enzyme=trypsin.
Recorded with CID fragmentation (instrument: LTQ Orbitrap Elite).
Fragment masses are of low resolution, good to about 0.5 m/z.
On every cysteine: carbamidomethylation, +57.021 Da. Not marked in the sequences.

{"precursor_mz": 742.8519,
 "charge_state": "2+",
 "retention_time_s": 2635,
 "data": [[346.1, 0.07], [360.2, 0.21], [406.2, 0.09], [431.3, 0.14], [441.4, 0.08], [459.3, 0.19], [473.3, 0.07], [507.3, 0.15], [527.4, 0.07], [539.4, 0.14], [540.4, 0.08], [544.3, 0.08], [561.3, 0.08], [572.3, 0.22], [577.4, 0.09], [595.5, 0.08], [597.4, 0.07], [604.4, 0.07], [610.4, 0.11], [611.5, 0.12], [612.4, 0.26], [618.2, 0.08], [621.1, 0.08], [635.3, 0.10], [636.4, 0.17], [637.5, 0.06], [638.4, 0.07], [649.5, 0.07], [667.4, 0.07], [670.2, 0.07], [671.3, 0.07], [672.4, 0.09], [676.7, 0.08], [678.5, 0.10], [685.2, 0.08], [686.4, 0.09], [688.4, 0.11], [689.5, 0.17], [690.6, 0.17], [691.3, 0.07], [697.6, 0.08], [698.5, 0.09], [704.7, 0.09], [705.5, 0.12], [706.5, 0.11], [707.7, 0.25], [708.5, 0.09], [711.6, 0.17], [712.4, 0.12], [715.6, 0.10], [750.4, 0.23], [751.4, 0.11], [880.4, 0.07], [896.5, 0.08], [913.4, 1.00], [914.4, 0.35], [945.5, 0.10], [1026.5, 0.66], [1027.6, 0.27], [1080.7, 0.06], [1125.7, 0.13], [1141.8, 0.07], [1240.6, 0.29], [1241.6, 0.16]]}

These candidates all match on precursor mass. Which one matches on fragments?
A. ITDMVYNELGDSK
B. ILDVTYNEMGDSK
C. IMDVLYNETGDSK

Chosen: C (IMDVLYNETGDSK). Matched b and y ion counts: 3 for A, 5 for B and 13 for C.

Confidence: 0.99
Ions assigned:
| m/z | ion |
|---|---|
| 913.4 | y8+ |
| 1026.5 | y9+ |
| 914.4 | y8+ iso1 |
| 1240.6 | y11+ |
| 1027.6 | y9+ iso1 |
| 750.4 | y7+ |
| 572.3 | b5+ |
| 360.2 | b3+ |
| 459.3 | b4+ |
| 636.4 | y6+ |
| 1241.6 | y11+ iso1 |
| 507.3 | y5+ |
| 431.3 | a4+ |
| 1125.7 | y10+ |
| 751.4 | y7+ iso1 |
| 406.2 | y4+ |
| 686.4 | y12++ |
| 621.1 | y11++ |
| 544.3 | a5+ |
| 441.4 | b4-H2O+ |
| 637.5 | y6+ iso1 |